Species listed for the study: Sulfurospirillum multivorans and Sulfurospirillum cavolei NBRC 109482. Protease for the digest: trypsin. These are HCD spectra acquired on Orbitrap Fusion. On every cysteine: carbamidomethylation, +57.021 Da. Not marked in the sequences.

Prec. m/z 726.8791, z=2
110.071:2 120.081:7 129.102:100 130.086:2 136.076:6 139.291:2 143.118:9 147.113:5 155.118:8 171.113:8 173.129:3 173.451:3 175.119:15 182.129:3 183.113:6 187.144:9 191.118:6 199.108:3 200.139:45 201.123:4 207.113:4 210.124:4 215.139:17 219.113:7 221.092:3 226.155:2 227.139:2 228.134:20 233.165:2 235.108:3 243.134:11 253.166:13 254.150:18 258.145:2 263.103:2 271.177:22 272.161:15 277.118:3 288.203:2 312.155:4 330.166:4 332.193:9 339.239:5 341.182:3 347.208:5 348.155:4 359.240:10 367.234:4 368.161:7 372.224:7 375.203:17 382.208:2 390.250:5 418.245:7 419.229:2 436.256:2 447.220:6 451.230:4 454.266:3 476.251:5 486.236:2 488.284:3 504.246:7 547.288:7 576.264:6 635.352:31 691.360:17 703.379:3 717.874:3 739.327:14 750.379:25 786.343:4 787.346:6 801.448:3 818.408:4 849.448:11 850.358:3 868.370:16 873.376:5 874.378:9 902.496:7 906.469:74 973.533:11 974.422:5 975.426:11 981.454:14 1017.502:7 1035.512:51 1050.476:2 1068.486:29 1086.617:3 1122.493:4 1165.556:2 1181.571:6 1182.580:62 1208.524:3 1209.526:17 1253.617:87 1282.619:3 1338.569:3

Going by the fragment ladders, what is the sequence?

The 2+ precursor ion, m/z 726.8791, has neutral mass 1451.744 Da.

The y series is read from the C-terminus and starts from water plus a proton (19.018):
y1 175.119: +156.101 = R
y2 288.203: +113.084 = L/I
y3 359.240: +71.037 = A
y4 488.284: +129.044 = E
y5 635.352: +147.068 = F
y6 750.379: +115.027 = D
y7 849.448: +99.069 = V
y8 906.469: +57.021 = G
y9 1035.512: +129.043 = E
y10 1182.580: +147.068 = F
y11 1253.617: +71.037 = A
Intact peptide (MH+) less the final y ion: 199.13 = maybe A + K; order not shown

With a proton (1.007) as the starting point, the b ladder from the N-terminus reads:
b2 200.139: +199.132 = maybe A + K; order not shown
b3 271.177: +71.038 = A
b4 418.245: +147.068 = F
b5 547.288: +129.043 = E
b? 703.379: +156.091 = maybe R, or G + V; order not shown
b? 818.408: +115.029 = D
b? 1165.556: +347.148 = an open gap
(MH+ - H2O) less the final b ion: 269.18 = maybe L/I + R; order not shown

That gives <199.132>AFEGVDFEALR; these steps do not settle the rest. I and L are not distinguished.

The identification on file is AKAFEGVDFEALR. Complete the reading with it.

AK weighs 199.132, for the gap of 199.132.
The peptide's calculated mass is 1451.741 Da.

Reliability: high, 99%
Peak assignments: {"y11": 1253.617, "y8": 906.469, "y10": 1182.580, "y9": 1035.512, "b2": 200.139, "y5": 635.352, "y6": 750.379, "b3": 271.177, "b3-NH3": 254.150, "y12++": 691.360, "y1": 175.119, "b3-H2O": 253.166, "y7": 849.448, "y3": 359.240, "b5": 547.288, "y9-H2O": 1017.502, "b4": 418.245, "imm(F)": 120.081, "int. AF": 219.113, "int. AF-CO": 191.118, "b2-NH3": 183.113, "a4": 390.250, "int. KAFE": 476.251, "int. KAF": 347.208, "int. AFE": 348.155, "b8": 818.408, "parent-H2O++": 717.874, "b2-H2O": 182.129, "y4": 488.284, "b7": 703.379, "int. DF-CO": 235.108, "int. FE": 277.118, "int. DF": 263.103, "y2": 288.203, "b11": 1165.556}
Further peaks fit a co-eluting peptide: GLTLSLEYEDGQK (2+, m/z 726.86): y1 147.113, b2 171.113, b3 272.161, y3 332.193, y4 447.220, y5 576.264, y6 739.327, y7 868.370, y8 981.454, y9 1068.486, y10 1181.571, y11 1282.619